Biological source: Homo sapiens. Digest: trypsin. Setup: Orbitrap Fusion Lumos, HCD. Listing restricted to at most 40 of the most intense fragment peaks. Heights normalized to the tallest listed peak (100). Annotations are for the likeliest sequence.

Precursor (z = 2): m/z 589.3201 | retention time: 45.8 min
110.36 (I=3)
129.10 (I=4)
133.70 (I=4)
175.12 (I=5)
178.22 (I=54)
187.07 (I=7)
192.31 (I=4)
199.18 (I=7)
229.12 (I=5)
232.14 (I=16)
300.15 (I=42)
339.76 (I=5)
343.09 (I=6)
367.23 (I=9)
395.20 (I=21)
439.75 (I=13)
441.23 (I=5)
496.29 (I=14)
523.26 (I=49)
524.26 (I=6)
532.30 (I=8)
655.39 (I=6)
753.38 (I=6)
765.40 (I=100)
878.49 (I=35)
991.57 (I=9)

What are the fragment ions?
* 175.12 = y1
* 232.14 = y2
* 395.20 = y3
* 523.26 = y4
* 765.40 = y5
* 878.49 = y6
* 439.75 = y6²⁺
* 991.57 = y7
* 496.29 = y7²⁺
* 187.07 = b2
* 300.15 = b3
* 229.12 = DL internal

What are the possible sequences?
ADLIK(gg)QYGR [confident]